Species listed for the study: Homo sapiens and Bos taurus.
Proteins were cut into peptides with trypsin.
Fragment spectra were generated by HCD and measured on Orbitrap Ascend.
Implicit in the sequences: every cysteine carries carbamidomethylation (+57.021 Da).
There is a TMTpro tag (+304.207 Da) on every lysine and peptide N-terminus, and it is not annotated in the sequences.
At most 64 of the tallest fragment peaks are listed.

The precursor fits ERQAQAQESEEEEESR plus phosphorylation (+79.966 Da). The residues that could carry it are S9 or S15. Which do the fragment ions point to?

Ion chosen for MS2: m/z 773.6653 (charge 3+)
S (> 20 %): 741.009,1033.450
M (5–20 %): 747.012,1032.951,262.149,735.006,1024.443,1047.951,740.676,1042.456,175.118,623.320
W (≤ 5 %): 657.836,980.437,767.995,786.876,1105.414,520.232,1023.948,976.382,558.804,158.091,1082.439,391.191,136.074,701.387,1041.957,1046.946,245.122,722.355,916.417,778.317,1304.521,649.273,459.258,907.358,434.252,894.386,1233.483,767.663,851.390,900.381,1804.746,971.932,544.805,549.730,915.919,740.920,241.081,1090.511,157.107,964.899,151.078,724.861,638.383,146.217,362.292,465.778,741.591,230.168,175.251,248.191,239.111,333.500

Take y2 at 262.149, y3 at 391.191 and y4 at 520.232: this evidence fits S9 and not S15. Modification site S9, peptide ERQAQAQES[+79.9663]EEEEESR.

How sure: 99%
Labelled peaks:
m/z 157.11: y1-H2O
m/z 158.09: y1-NH3
m/z 175.12: y1
m/z 245.12: y2-NH3
m/z 262.15: y2
m/z 391.19: y3
m/z 434.25: b1
m/z 459.26: b5(2+)
m/z 520.23: y4
m/z 558.80: b7(2+)
m/z 623.32: b8(2+)
m/z 649.27: y5
m/z 657.84: b9-H3PO4(2+)
m/z 701.39: b3-NH3
m/z 722.36: b10-H3PO4(2+)
m/z 741.01: parent-H3PO4(3+)
m/z 767.66: parent-H2O(3+)
m/z 768.00: parent-NH3(3+)
m/z 778.32: y6
m/z 786.88: b11-H3PO4(2+)
m/z 851.39: b12-H3PO4(2+)
m/z 894.39: y15-H3PO4(2+)
m/z 900.38: b12(2+)
m/z 907.36: y7
m/z 915.92: b13-H3PO4(2+)
m/z 916.42: b13-H3PO4(2+) M+1
m/z 964.90: b13(2+)
m/z 976.38: y8-H3PO4
m/z 980.44: b14-H3PO4(2+)
m/z 1023.95: b15-H3PO4(2+)
m/z 1024.44: b15-H3PO4(2+) M+1
m/z 1105.41: y9-H3PO4
m/z 1233.48: y10-H3PO4
m/z 1304.52: y11-H3PO4